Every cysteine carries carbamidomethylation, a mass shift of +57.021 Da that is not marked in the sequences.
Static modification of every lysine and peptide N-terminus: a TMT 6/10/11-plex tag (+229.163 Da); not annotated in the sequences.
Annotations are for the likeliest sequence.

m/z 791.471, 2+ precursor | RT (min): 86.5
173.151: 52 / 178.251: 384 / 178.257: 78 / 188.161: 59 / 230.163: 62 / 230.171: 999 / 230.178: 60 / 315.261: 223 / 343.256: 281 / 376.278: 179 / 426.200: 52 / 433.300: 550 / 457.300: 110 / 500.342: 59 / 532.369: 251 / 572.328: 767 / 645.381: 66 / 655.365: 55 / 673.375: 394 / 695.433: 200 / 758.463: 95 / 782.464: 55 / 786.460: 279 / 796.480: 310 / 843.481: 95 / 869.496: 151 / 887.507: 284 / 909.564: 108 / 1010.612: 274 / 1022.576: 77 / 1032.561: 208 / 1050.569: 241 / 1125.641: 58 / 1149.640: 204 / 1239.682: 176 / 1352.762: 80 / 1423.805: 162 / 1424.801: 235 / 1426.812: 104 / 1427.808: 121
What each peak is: y1 +K 376.278; y2 +G 433.300; y3 +V 532.369; y4 +Y 695.433; y5 +T 796.480; y6 +I 909.564; y7 +T 1010.612; y8 +D 1125.641; y9 +N 1239.682; b1 +I 343.256; b2 +N 457.300; b3 +D 572.328; b4 +T 673.375; b5 +I 786.460; b6 +T 887.507; b7 +Y 1050.569; b8 +V 1149.640; b4-H2O 655.365; b6-H2O 869.496; b7-H2O 1032.561; a1 315.261; a4 645.381; a5 758.463; a7 1022.576; parent-H2O++ 782.464; whole tag 230.171
Best match: INDTITYVGK
Confidence: confident
Runners-up: none close
Calculated monoisotopic mass: 1580.9180 Da | Bond coverage: 9 of 9 | Organism: Desulfitobacterium hafniense | Order not shown by the fragments: none

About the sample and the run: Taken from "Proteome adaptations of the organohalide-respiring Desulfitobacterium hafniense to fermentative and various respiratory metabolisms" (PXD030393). The sample was obtained from Desulfitobacterium hafniense DCB-2. Protein cleavage by trypsin. Which instrument and fragmentation? Orbitrap Fusion Lumos and HCD.